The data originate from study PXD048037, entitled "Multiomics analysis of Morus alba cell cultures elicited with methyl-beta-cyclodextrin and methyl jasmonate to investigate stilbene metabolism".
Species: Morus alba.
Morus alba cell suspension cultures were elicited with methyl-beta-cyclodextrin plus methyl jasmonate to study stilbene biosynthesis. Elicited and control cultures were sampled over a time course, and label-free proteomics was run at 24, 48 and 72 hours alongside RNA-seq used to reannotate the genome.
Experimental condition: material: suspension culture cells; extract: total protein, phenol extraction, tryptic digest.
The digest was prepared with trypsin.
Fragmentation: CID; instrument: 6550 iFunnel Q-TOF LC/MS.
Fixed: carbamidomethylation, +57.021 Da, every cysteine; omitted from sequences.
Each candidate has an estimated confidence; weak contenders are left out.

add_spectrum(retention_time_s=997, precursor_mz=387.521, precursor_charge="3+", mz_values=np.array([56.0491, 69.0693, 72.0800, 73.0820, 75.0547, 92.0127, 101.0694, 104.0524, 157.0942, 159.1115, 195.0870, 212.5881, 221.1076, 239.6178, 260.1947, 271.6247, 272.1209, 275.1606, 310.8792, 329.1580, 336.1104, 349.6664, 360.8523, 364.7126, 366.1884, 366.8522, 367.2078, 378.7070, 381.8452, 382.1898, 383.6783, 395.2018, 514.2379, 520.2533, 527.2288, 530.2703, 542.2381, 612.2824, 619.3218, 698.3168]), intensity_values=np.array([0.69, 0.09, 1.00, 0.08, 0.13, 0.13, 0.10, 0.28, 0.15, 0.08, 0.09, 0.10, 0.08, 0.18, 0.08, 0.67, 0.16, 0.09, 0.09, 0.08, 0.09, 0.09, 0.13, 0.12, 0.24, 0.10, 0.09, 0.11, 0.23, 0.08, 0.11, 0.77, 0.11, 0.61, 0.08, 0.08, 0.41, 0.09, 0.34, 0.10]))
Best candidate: HTGVM[+15.9949]VGMGQK
Probability: 80%
Measured neutral mass: 1159.541 Da
Fragment matches:
y5 520.2533
y6 619.3218
y7++ 383.6783
b4 395.2018
b5 542.2381
b5++ 271.6247
b7++ 349.6664
a4 367.2078
parent-CH4SO+++ 366.1884
parent-NH3+++ 381.8452
immonium V 72.0800
immonium Q 101.0694
immonium M 104.0524
immonium V isotope 73.0820